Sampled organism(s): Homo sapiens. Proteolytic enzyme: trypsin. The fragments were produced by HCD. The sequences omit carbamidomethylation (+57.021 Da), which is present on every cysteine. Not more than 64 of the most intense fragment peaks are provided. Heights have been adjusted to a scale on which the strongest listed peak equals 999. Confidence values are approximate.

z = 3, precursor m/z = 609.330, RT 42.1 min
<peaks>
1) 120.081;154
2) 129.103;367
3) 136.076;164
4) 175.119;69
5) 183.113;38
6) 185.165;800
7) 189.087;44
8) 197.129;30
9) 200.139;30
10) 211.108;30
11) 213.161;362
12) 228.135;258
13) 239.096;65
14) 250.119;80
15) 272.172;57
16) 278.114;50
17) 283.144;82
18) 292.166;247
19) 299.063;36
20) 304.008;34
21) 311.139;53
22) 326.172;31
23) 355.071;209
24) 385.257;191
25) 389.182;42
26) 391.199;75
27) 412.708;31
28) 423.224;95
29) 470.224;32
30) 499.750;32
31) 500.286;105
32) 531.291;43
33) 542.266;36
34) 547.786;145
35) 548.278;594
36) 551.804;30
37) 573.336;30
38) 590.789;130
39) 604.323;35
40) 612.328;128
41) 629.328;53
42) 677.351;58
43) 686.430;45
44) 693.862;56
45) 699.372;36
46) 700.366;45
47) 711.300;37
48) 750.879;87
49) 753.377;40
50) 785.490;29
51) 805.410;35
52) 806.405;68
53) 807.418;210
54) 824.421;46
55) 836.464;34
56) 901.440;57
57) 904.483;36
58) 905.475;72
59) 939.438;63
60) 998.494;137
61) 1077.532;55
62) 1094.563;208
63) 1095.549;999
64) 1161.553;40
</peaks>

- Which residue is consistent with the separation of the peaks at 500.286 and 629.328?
  The peaks are 129.042 apart, matching glutamine (Q) with deamidation with residue mass 129.043.

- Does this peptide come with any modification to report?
  Yes. Modification list: deamidation on Q12.

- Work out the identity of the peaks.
  * 175.119 = y1
* 272.172 = y2
* 385.257 = y3
* 500.286 = y4
* 629.328 = y5
* 700.366 = y6
* 901.440 = y8
* 998.494 = y9
* 499.750 = y9^2+
* 1095.549 = y10
* 548.278 = y10^2+
* 612.328 = y11^2+
* 693.862 = y12^2+
* 750.879 = y13^2+
* 807.418 = y14^2+
* 213.161 = b2
* 1077.532 = y10-18
* 185.165 = a2
* 200.139 = LN-28 internal
* 228.135 = LN internal
* 250.119 = NY-28 internal
* 278.114 = NY internal
* 292.166 = YK internal
* 326.172 = DLP internal
* 391.199 = LNY internal
* 136.076 = imm Y

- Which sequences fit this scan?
  LVLNYKPPSNAQ(deam)DLPR - 90%